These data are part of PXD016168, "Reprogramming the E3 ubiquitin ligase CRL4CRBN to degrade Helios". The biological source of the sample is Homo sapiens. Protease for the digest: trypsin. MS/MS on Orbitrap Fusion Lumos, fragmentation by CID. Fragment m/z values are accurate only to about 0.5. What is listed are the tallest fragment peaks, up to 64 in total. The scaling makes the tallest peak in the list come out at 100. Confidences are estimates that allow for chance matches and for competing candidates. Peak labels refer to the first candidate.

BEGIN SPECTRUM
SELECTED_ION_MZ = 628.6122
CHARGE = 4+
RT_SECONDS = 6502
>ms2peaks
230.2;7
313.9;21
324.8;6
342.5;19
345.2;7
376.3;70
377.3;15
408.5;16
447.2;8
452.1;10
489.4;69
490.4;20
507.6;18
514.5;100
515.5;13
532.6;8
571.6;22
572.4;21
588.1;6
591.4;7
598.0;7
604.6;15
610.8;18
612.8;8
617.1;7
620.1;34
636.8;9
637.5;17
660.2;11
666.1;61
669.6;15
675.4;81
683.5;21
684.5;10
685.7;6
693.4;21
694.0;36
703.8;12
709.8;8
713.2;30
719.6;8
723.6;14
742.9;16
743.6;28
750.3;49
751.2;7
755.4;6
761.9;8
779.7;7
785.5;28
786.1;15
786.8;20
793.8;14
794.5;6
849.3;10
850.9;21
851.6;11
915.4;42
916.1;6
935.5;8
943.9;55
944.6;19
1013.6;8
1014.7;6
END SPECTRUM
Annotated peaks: 376.3 [y1 +K(tmt)] | 489.4 [y2 +I] | 313.9 [y3^2 +H] | 683.5 [y4 +G] | 342.5 [y4^2] | 1013.6 [y7 +SNE] | 620.1 [y9^2 +LI] | 742.9 [y11^2 +NM] | 849.3 [y13^2 +PD] | 345.2 [b1 +(tmt)-D] | 408.5 [b3^2 +LK(tmt)] | 514.5 [b5^2 +PD] | 571.6 [b6^2 +N] | 636.8 [b7^2 +M] | 693.4 [b8^2 +L] | 750.3 [b9^2 +I] | 793.8 [b10^2 +S] | 850.9 [b11^2 +N] | 915.4 [b12^2 +E] | 943.9 [b13^2 +G] | 675.4 [b14^3 +H] | 794.5 [y5-H2O] | 377.3 [y1 13C] | 490.4 [y2 13C] | 684.5 [y4 13C] | 1014.7 [y7 13C]
Candidates, best first:
1. (tmt)-DLK(tmt)PDNMLISNEGHIK(tmt) (99%)
PTMs: a TMT 6/10/11-plex tag on the N-terminus, a TMT 6/10/11-plex tag on K3 and a TMT 6/10/11-plex tag on K16 | Calculated monoisotopic mass: 2510.4135 Da | Mass error: +2.5 ppm | Bonds covered: 13 of 15 | Protein match: Serine/threonine-protein kinase greatwall (MASTL, Q96GX5) | Location: 156-171 | Measured neutral mass: 2510.420 Da